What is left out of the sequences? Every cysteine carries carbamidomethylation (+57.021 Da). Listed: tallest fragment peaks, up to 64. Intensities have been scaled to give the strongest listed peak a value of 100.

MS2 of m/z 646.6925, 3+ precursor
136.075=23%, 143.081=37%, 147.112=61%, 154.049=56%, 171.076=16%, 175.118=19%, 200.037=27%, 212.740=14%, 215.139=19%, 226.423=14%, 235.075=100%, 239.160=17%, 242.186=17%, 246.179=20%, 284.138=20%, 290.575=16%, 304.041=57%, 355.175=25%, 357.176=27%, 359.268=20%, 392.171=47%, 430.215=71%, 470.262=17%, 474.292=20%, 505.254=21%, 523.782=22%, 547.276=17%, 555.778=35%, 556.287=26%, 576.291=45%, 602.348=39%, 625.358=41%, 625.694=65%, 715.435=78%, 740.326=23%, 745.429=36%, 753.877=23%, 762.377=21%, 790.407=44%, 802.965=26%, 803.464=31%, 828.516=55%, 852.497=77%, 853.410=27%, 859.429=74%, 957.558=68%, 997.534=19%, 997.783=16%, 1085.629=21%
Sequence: SM[+15.9949]VDKYLKEILQDLVK
Confidence: 99%
Matched intensity: 56% | Source protein: Proteasome adapter and scaffold protein ECM29 (ECPAS, Q5VYK3) | Protein positions: 1154-1169
Ions assigned: imm(Y) at 136.075, y_1+ at 147.112, b_2-CH4SO+ at 171.076, b_2+ at 235.075, internal LK at 242.186, y_2+ at 246.179, internal LQD at 357.176, y_3+ at 359.268, internal ILQD at 470.262, y_4+ at 474.292, b_9++ at 555.778, b_9++ isotope at 556.287, y_5+ at 602.348, prec-CH4SO+++ at 625.358, prec-CH4SO+++ isotope at 625.694, y_6+ at 715.435, b_6+ at 740.326, b_13++ at 790.407, y_13++ at 802.965, y_13++ isotope at 803.464, y_7+ at 828.516, y_14++ at 852.497, b_7+ at 853.410, y_8+ at 957.558

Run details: The sample originates from Homo sapiens. Spectra were acquired on Q Exactive.